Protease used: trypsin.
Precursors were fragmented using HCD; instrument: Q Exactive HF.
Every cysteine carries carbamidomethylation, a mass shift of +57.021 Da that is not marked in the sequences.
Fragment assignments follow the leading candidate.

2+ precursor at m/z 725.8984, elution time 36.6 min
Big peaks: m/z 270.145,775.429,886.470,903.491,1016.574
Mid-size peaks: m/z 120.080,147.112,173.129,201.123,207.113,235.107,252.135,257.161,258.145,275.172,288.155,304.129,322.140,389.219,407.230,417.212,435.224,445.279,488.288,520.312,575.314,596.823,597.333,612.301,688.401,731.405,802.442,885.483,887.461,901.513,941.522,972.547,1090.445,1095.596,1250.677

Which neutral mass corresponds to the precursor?
Using (m/z − 1.00728) × 2, the mass is 1449.782 Da.

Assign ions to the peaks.
147.112,y1 +K
275.172,y2 +Q
488.288,y4 +NV
575.314,y5 +S
688.401,y6 +L
775.429,y7 +S
903.491,y8 +Q
1016.574,y9 +I
1250.677,y11 +SF
201.123,b2 +LS
288.155,b3 +S
435.224,b4 +F
257.161,y2-H2O
258.145,y2-NH3
885.483,y8-H2O
886.470,y8-NH3
270.145,b3-H2O
417.212,b4-H2O
173.129,a2
407.230,a4
207.113,int. SF-CO
235.107,int. SF
304.129,int. SSF-H2O
322.140,int. SSF
389.219,int. FIQ
120.080,immonium F

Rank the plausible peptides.
- LSSFIQSLSNVQK	near certain

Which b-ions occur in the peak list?
b2, b3 and b4.

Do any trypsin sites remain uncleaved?
No missed sites.

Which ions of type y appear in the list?
y1, y2, y4, y5, y6, y7, y8, y9 and y11.

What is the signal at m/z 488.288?
m/z 488.288 represents y4, namely the last 4 residues (NVQK), charge 1+.